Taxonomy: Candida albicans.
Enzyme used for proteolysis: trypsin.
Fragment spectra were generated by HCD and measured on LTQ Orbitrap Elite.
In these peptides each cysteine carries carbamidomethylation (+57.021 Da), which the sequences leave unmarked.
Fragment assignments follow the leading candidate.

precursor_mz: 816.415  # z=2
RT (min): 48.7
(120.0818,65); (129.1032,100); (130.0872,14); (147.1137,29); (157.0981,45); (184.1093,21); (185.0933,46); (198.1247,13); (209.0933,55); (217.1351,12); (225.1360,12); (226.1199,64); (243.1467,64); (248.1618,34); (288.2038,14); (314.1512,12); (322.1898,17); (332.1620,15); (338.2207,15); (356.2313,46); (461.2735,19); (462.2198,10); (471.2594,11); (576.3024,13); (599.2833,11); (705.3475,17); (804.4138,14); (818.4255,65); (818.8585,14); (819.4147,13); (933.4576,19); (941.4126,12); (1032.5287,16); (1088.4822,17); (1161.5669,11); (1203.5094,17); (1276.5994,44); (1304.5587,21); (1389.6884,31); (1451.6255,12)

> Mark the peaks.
{"y1": 147.11, "y2": 248.16, "y4": 461.27, "y5": 576.30, "y6": 705.35, "y7": 804.41, "y8": 933.46, "y9": 1032.53, "y10": 1161.57, "y11": 1276.60, "y12": 1389.69, "b2": 243.15, "b3": 356.23, "b4": 471.26, "y1-H2O": 129.10, "y1-NH3": 130.09, "b2-H2O": 225.14, "b2-NH3": 226.12, "b3-H2O": 338.22}

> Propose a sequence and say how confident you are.
NKIDEVEVEDNVTK (prob. 99%)

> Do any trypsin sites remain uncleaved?
Number missed: 1, directly after K2.

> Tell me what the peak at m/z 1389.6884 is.
That's y12 at m/z 1389.6884, in other words the last 12 residues (IDEVEVEDNVTK), charge 1+.